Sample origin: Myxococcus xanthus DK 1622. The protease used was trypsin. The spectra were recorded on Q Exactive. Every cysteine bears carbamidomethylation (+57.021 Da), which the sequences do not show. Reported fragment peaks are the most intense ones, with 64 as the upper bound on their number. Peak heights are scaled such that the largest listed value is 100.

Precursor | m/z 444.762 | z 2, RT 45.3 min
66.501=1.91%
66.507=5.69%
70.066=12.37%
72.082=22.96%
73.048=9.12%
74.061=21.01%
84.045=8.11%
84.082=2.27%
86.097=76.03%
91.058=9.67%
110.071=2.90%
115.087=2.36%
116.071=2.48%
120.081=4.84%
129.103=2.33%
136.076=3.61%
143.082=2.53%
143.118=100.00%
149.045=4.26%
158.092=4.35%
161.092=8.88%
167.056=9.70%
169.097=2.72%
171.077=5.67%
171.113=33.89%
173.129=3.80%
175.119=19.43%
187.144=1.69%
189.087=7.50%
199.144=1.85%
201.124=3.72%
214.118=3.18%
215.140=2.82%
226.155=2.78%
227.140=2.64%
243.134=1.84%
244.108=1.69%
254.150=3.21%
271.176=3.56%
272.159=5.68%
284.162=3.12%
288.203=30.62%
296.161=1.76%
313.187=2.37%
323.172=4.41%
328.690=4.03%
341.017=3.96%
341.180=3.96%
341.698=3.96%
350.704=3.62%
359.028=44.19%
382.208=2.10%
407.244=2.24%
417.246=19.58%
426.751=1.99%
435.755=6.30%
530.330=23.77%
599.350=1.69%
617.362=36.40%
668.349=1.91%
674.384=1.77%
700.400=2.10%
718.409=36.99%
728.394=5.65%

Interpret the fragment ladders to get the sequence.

The 2+ precursor at m/z 444.762 corresponds to a neutral mass of 887.509 Da.

y ladder, starting at 19.018 for water plus a proton, read from the C-terminus:
y1 175.119: +156.101 = R
y2 288.203: +113.084 = L/I
y3 417.246: +129.043 = E
y4 530.330: +113.084 = L/I
y5 617.362: +87.032 = S
y6 718.409: +101.047 = T
Interval from the last y ion to the full peptide (MH+): 170.11 = maybe A + V, or G + L/I; order not shown

Reading the b ions from the N-terminus, with a proton (1.007) as the start:
b2 171.113: +170.106 = maybe A + V, or G + L/I; order not shown
b3 272.159: +101.046 = T

So far the sequence reads <170.106>TSLELR, with masses in place of the unread parts. Read L as L or I.

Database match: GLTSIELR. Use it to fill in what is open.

Gap 170.106 -> GL (170.106)
The peptide's calculated mass is 887.508 Da.

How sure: 99%
Assigned peaks:
- 74.06: imm(T)
- 84.05: imm(E-H2O)
- 86.10: imm(L/I)
- 143.12: a2
- 158.09: y1-NH3
- 161.09: int. TS-CO
- 171.08: int. TS-H2O
- 171.11: b2
- 173.13: int. SI-CO
- 175.12: y1
- 187.14: int. LT-CO
- 189.09: int. TS
- 201.12: int. SI
- 215.14: int. LT
- 243.13: int. IE
- 254.15: b3-H2O
- 271.18: y2-NH3
- 272.16: b3
- 288.20: y2
- 341.18: b4-H2O
- 350.70: y6-H2O 2+
- 407.24: y7-H2O 2+
- 417.25: y3
- 435.76: parent-H2O 2+
- 530.33: y4
- 599.35: y5-H2O
- 617.36: y5
- 700.40: y6-H2O
- 718.41: y6